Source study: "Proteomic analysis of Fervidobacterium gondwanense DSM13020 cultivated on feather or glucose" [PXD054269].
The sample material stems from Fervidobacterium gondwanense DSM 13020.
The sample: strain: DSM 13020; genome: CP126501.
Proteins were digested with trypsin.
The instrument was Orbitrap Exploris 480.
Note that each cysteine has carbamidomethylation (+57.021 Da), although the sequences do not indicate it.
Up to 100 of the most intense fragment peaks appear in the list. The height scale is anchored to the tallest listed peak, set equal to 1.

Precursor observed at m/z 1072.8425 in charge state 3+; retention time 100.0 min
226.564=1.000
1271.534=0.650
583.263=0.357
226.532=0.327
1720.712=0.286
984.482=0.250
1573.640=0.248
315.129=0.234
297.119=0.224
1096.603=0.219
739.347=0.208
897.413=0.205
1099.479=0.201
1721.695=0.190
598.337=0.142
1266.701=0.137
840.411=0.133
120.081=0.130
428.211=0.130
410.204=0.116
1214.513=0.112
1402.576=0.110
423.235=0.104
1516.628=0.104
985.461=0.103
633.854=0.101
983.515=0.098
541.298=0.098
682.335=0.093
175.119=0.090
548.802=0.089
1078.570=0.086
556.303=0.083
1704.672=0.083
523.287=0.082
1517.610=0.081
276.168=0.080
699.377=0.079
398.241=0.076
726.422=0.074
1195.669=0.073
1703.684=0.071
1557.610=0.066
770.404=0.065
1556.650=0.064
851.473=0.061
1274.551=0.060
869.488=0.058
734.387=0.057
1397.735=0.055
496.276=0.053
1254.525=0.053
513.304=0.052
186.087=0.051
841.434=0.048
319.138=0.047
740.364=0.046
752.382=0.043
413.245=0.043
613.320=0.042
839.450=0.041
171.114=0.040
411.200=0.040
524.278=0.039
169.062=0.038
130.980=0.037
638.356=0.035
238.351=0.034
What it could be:
1) EGQLLGTAVNIVAMVFGNMGDDSGTGVCFTR (0.99)
Molecular formula: C136H218N38O46S3; Calculated monoisotopic mass: 3215.5050 Da; Explained intensity: 62%; Bond coverage: 26 of 30; Protein: Pyruvate, phosphate dikinase (SAMN02745226_00613, A0A1M7S7Q3); Species: Fervidobacterium gondwanense; Neutral mass: 3215.506 Da
Annotated peaks: immonium F (120.081), b2-H2O (169.062), internal LG (171.114), y1 (175.119), internal GQ (186.087), y2 (276.168), b3-H2O (297.119), b3 (315.129), internal FGN (319.138), internal AVNI (398.241), b4-H2O (410.204), y3 (423.235), b4 (428.211), a5 (513.304), b5-H2O (523.287), b5-NH3 (524.278), b5 (541.298), y4 (583.263), y5 (682.335), b7 (699.377), y6 (739.347), b8-H2O (752.382), b8 (770.404), y7 (840.411), b9-H2O (851.473), b9 (869.488), y8 (897.413), b10 (983.515), b11 (1096.603), y10 (1099.479), b12 (1195.669), y11 (1214.513), y12-NH3 (1254.525), b13 (1266.701), y12 (1271.534), b14 (1397.735), y13 (1402.576), y14 (1516.628), y15 (1573.640), y16-NH3 (1703.684), y16 (1720.712)